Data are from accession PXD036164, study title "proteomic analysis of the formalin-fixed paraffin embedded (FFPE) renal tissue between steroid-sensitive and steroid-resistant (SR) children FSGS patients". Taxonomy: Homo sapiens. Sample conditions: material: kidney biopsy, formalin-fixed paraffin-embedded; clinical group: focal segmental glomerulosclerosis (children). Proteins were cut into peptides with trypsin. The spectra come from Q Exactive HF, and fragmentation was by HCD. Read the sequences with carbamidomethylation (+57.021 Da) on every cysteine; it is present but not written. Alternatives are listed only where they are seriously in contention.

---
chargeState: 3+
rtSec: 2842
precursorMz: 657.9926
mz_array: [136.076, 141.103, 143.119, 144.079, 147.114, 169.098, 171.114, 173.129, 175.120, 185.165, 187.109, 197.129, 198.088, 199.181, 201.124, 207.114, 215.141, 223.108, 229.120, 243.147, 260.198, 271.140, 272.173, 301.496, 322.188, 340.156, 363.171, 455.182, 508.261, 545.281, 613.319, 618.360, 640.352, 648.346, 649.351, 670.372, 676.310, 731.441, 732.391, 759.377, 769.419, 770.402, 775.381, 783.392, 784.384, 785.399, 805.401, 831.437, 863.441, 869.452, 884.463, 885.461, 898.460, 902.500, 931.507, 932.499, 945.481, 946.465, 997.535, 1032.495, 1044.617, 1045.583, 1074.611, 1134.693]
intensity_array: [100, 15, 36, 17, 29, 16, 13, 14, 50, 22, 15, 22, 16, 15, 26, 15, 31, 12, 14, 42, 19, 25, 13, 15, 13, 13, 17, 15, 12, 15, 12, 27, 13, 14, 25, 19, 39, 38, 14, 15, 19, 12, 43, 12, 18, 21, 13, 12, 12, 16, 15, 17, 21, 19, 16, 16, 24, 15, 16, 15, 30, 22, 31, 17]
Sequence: YAQLDVSYSGLVNDNWK
P(correct): 90%
PTMs: none; Elemental formula: C89H130N22O29; Monoisotopic mass: 1970.9374 Da; Precursor mass error: +9.4 ppm; Explained intensity: 23%; From protein: Glycine N-acyltransferase-like protein 1 (GLYATL1, Q969I3); Residues: 171-187; Species: Homo sapiens; Precursor neutral mass: 1970.956 Da
Fragment matches:
136.076 → Y immonium
775.381 → y6
676.310 → y5
147.114 → y1
945.481 → y8
363.171 → b3
1032.495 → y9
759.377 → b7-18
207.114 → a2
805.401 → y14^2